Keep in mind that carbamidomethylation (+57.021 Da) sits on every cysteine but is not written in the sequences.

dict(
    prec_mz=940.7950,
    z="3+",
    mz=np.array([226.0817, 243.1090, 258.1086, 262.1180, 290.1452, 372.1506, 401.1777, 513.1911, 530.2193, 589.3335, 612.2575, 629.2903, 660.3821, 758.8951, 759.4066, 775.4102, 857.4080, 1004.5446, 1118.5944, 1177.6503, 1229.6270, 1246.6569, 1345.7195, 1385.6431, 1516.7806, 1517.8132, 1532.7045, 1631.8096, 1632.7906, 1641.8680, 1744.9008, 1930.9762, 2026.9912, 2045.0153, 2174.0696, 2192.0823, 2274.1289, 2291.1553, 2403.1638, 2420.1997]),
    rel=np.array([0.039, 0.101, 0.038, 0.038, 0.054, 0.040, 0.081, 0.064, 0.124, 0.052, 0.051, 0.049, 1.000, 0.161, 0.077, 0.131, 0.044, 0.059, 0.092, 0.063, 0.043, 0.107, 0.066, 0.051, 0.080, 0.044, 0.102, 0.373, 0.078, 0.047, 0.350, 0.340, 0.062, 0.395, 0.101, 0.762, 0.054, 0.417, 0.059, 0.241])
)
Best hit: ASNQEVFNWIDGNVQNTKDPQFIR - 0.99
Modified residues: none; Formula: C124H186N36O40; Calculated mass: 2819.3627 Da; Mass error: +0.2 ppm; Share of listed intensity explained: 89%; Bonds covered: 14 of 23; Protein match: Eukaryotic translation initiation factor 4 gamma 2 (NEMVEDRAFT_v1g130495, A7ST03); Position in protein: 675-698; Taxon: Nematostella vectensis; Measured neutral mass: 2819.363 Da
Ions assigned: 243.1090 int NQ, 258.1086 int QE, 262.1180 int FN, 372.1506 int NQE, 401.1777 b4, 513.1911 b5-NH3, 530.2193 b5, 612.2575 b6-NH3, 629.2903 b6, 660.3821 y5, 758.8951 y13++, 775.4102 y6, 1004.5446 y8, 1118.5944 y9, 1229.6270 y10-NH3, 1246.6569 y10, 1345.7195 y11, 1516.7806 y13, 1631.8096 y14, 1744.9008 y15, 1930.9762 y16, 2026.9912 y17-H2O, 2045.0153 y17, 2174.0696 y18-H2O, 2192.0823 y18, 2274.1289 y19-NH3, 2291.1553 y19, 2403.1638 y20-NH3, 2420.1997 y20

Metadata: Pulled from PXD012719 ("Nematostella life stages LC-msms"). Sample source (organism): Nematostella vectensis. Protein digestion was performed with trypsin. Spectra from Q Exactive. The peak lists were processed by MaxQuant, which moves fragments of known charge to their 1+ m/z.